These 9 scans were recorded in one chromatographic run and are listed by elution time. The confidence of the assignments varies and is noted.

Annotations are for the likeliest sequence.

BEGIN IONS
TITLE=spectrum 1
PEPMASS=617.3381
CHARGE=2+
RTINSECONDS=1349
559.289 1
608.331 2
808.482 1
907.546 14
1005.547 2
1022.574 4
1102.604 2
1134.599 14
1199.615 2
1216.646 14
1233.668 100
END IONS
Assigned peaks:
608.331 precursor-H2O 2+
907.546 y7
1005.547 y8-NH3
1022.574 y8
1102.604 y9-NH3
1233.668 precursor
Suggested sequence: NPDYRKRVSV (prob. 60%)

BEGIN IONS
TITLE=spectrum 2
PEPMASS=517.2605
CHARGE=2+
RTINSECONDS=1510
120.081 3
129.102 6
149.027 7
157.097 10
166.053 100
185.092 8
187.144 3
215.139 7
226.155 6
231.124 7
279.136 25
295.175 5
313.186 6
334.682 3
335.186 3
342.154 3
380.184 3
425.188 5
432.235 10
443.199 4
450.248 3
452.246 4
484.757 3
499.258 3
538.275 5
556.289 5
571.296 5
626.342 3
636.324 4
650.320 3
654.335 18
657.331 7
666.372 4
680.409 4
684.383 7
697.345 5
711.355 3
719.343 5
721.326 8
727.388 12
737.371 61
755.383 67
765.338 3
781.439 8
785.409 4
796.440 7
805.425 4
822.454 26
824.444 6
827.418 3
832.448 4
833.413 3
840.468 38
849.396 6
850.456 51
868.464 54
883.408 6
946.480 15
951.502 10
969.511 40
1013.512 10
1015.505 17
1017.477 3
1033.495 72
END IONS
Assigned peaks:
120.081 F immonium
157.097 a2
166.053 y1
185.092 b2
215.139 y2-CH4SO
226.155 internal PK
279.136 y2
295.175 b3-H2O
313.186 b3
342.154 internal HGF
380.184 y3
432.235 b4-H2O
450.248 b4
626.342 a6
636.324 b6-H2O
654.335 b6
657.331 y6-CH4SO
721.326 y6
727.388 a7
737.371 b7-H2O
755.383 b7
840.468 a8
850.456 b8-H2O
868.464 b8
946.480 y8
Suggested sequence: SPKHGFTIM[Oxidation] (prob. 99%)
Modifications: oxidation on M9
Share of listed intensity explained: 62%
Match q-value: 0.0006

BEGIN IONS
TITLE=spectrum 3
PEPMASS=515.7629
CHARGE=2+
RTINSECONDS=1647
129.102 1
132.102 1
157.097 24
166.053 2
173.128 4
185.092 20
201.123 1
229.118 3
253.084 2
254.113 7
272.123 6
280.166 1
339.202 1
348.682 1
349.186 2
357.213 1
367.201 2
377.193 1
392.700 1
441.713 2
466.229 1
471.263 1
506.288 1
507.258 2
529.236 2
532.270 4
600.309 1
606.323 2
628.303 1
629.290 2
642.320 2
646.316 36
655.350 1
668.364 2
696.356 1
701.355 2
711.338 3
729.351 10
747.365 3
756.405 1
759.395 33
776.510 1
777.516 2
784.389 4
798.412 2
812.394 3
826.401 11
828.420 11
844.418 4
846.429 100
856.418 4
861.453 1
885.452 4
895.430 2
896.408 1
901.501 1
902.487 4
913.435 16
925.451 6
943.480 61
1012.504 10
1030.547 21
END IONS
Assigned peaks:
157.097 a2
173.128 internal SL-CO
185.092 b2
201.123 internal SL
229.118 y2-H2O
254.113 b3-H2O
272.123 b3
367.201 b4-H2O
392.700 b7 2+
471.263 internal SLNR
529.236 internal NREE
532.270 y4
628.303 y5-H2O
629.290 y5-NH3
646.316 y5
655.350 b6
759.395 y6
784.389 b7
828.420 y7-H2O
846.429 y7
895.430 b8-H2O
896.408 b8-NH3
913.435 b8
943.480 y8
Suggested sequence: SPSLNREEV (prob. 99%)
Modifications: none
Share of listed intensity explained: 74%
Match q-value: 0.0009

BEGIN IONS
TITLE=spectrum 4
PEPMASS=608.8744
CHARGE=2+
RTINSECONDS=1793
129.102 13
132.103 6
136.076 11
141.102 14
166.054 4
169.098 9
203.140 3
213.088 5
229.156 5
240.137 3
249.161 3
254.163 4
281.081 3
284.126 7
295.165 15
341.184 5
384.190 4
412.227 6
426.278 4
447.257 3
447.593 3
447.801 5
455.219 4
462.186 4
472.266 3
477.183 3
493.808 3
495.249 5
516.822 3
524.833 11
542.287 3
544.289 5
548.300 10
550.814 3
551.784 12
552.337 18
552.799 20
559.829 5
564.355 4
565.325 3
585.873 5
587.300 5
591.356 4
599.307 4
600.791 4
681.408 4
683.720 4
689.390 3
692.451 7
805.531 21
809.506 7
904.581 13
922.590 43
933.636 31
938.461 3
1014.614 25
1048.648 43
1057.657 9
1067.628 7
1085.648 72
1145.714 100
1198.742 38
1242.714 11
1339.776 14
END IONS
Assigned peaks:
132.103 y1
136.076 Y immonium
141.102 a2
169.098 b2
213.088 internal PD
284.126 b3
295.165 y2
341.184 internal PDK
412.227 b4
524.833 y8 2+
564.355 y9-H2O 2+
681.408 b6
692.451 y5
805.531 y6
809.506 b7
904.581 b8-H2O
922.590 b8
933.636 y7
1048.648 y8
1057.657 a9
1067.628 b9-H2O
1085.648 b9
1145.714 y9
Suggested sequence: APDKIRKLYL (prob. 99%)
Modifications: none
Share of listed intensity explained: 61%
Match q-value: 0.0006

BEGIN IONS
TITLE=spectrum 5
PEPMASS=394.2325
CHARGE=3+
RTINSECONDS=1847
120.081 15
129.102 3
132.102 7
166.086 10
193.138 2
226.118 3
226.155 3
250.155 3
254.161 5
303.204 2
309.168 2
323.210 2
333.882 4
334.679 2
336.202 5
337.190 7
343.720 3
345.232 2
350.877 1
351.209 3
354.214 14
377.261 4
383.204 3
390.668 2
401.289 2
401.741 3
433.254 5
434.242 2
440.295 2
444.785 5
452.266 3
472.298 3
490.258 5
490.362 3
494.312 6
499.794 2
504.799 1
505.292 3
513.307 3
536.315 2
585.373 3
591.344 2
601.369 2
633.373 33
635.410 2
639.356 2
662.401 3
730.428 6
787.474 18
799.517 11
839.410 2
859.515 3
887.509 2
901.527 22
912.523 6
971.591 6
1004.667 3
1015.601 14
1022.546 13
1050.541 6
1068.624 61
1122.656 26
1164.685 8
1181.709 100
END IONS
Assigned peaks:
120.081 F immonium
166.086 y1
226.155 b2
336.202 b3-H2O
337.190 b3-NH3
354.214 b3
433.254 b4-H2O
434.242 b4-NH3
499.794 b9-NH3 2+
536.315 y4
633.373 y5
662.401 internal PPPRTL
730.428 y6
1015.601 b9
Suggested sequence: KPQPPPRTLF (prob. 99%)
Modifications: none
Share of listed intensity explained: 24%
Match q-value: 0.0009

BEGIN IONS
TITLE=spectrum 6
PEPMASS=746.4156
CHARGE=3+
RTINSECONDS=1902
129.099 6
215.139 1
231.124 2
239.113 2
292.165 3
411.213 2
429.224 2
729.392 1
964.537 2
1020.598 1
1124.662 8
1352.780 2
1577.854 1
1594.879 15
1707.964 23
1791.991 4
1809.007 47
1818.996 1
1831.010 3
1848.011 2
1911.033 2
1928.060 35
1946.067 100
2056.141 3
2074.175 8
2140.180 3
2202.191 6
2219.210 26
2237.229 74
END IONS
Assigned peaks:
215.139 internal TL
239.113 internal HT
292.165 b2
411.213 b3-H2O
429.224 b3
964.537 y16-H2O 2+
1124.662 y9
1352.780 y11
1577.854 y13-NH3
1594.879 y13
1707.964 y14
1791.991 y15-NH3
1809.007 y15
1928.060 y16-H2O
1946.067 y16
2056.141 y17-H2O
2074.175 y17
2237.229 precursor
Suggested sequence: YKHTLNQIDSVKVWPRRP (prob. 90%)
Modifications: none
Share of listed intensity explained: 86%
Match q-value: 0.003

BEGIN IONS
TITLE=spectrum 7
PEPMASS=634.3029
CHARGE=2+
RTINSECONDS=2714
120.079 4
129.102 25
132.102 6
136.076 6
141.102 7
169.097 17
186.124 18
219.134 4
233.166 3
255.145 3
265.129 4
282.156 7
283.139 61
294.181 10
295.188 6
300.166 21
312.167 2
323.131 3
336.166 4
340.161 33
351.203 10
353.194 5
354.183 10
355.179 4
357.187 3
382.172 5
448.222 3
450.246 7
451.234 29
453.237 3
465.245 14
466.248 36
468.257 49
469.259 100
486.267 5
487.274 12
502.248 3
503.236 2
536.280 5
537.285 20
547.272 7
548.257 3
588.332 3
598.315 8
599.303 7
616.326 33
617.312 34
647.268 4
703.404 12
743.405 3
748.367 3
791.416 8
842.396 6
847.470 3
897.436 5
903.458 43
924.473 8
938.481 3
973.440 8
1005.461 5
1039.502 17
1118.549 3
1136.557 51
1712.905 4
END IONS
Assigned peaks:
132.102 y1
136.076 Y immonium
924.473 y8
973.440 b9
1039.502 y9
1118.549 y10-H2O
1136.557 y10
Suggested sequence: MPDSLRSGEYL (prob. 90%)
Modifications: none
Share of listed intensity explained: 12%
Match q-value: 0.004

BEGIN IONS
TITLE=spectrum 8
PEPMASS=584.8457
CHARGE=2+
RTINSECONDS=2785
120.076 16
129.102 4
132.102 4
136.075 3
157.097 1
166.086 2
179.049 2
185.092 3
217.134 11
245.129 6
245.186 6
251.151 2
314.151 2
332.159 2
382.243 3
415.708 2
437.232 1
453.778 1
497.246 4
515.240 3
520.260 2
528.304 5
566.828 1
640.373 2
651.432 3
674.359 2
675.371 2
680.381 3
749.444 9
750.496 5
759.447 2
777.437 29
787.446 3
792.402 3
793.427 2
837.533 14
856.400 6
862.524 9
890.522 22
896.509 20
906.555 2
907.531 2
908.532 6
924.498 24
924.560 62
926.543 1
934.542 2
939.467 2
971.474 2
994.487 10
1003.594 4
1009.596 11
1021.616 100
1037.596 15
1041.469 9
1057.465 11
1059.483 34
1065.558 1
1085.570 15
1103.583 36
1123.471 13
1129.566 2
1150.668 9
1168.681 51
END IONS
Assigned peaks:
132.102 y1
157.097 internal PS-CO
185.092 internal PS
217.134 a2
245.129 b2
245.186 y2
251.151 internal IH
314.151 b3-H2O
332.159 b3
382.243 y3
453.778 y8-H2O 2+
640.373 internal PSSVRI
651.432 y5
674.359 b6
750.496 y6
759.447 a7
787.446 b7
837.533 y7
896.509 a8
906.555 y8-H2O
907.531 y8-NH3
924.498 b8
924.560 y8
1003.594 y9-H2O
1009.596 a9
1021.616 y9
1037.596 b9
1168.681 precursor
Suggested sequence: FPSSVRIHLL (prob. 99%)
Modifications: none
Share of listed intensity explained: 56%
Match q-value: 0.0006

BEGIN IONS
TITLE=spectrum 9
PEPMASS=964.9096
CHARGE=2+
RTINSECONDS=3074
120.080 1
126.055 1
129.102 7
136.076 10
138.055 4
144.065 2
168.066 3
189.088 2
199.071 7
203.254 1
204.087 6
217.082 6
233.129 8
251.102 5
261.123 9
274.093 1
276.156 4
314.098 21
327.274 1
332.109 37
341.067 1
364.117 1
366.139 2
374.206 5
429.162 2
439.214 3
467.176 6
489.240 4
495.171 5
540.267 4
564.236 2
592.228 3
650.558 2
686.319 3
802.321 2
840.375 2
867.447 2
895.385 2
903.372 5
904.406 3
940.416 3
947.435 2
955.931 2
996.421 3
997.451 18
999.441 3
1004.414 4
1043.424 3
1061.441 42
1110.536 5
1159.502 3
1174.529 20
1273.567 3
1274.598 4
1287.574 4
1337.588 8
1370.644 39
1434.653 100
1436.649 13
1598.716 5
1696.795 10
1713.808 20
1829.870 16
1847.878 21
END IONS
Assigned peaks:
136.076 Y immonium
189.088 a2
199.071 b2-H2O
217.082 b2
233.129 internal YP-CO
261.123 internal YP
276.156 y2
314.098 b3-H2O
332.109 b3
364.117 internal TM[Oxidation]D
374.206 internal PYL
439.214 y3
467.176 a4
495.171 b4
540.267 y4
592.228 b5
802.321 y6
903.372 y7
997.451 y9-CH4SO
1004.414 y8
1043.424 y9-H2O
1061.441 y9
1110.536 y10-CH4SO
1174.529 y10
1337.588 y11
1370.644 y12-CH4SO
1434.653 y12
Suggested sequence: DTDYPYLGTTM[Oxidation]DTYKE (prob. 99%)
Modifications: oxidation on M11
Share of listed intensity explained: 69%
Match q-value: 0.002

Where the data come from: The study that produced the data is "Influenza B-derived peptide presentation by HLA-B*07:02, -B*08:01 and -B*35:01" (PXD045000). The material is from Homo sapiens. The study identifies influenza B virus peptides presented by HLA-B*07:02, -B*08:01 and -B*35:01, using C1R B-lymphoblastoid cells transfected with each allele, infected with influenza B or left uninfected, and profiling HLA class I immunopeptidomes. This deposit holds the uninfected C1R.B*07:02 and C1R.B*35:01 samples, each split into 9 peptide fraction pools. The sample: strain: C1R.B*07:02; material: B-lymphoblastoid cells; genotype: transfected with HLA-B*07:02; treatment: uninfected; extract: HLA class I peptides immunopurified with W6/32 antibody; fraction: pool 8. Proteolytic digestion was not part of the sample preparation. Recorded on Q Exactive.